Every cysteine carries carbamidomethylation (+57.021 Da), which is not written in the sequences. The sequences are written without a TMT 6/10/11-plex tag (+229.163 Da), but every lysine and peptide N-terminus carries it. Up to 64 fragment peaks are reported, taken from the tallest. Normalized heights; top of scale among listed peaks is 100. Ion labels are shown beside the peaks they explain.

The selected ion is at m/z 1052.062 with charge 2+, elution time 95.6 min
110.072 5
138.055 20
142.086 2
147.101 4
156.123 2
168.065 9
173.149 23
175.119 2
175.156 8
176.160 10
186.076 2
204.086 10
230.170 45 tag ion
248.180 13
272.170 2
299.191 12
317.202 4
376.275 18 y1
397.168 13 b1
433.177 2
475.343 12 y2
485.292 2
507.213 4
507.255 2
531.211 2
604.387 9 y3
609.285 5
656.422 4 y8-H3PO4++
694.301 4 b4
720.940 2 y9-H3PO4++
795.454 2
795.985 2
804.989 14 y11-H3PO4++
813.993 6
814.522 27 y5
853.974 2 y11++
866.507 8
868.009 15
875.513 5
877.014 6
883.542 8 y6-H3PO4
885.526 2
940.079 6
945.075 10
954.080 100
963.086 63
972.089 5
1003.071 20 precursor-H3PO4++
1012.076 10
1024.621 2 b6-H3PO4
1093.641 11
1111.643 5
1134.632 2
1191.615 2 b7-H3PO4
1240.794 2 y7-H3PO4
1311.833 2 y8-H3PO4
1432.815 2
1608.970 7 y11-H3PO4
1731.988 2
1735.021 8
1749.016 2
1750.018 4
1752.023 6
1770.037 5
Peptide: S[Phospho]PAEAKS[Phospho]PIEVK
P(correct): 0.99
Mods: phosphorylation on S1 and phosphorylation on S7
Chemical formula: C79[13C]12H156N17[15N]3O31P2
Calculated mass: 2102.1034 Da
Source protein: Neurofilament heavy polypeptide (Nefh, P19246)
Position in protein: 757-768
Neutral mass: 2102.109 Da

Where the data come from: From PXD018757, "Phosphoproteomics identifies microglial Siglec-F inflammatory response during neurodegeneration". The sample material stems from Mus musculus. Sample conditions: method: TMT labelled, phosphopeptide enrichment, LC-MS/MS. The digest was prepared with trypsin. Fragmented using HCD.